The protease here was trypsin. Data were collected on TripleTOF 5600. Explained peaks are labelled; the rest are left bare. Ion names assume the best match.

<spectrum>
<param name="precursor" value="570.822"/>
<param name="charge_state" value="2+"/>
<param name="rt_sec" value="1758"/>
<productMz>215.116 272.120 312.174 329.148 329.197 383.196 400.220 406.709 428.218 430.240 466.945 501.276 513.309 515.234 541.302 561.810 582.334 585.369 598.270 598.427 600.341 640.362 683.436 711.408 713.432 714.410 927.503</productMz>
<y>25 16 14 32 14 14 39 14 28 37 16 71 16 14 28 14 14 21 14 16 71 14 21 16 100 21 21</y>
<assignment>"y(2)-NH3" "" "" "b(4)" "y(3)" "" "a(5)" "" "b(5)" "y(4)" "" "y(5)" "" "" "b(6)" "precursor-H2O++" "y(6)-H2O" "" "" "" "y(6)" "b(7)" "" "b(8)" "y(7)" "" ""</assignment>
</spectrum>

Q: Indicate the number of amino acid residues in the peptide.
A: Residues: 12.

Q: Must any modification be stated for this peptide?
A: No, none to report.

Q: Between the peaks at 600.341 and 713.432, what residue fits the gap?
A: The step is 113.091; leucine or isoleucine (L/I) has residue mass 113.084 and matches it.

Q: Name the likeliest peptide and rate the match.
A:
1) GGVDVLVATPGR (99%)

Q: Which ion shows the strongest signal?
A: m/z 713.432 represents y(7), namely the last 7 residues (LVATPGR), charge 1+.

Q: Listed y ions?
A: y3, y4, y5, y6 and y7.

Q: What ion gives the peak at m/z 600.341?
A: The signal at m/z 600.341 is annotated y(6): the last 6 residues (VATPGR), charge 1+.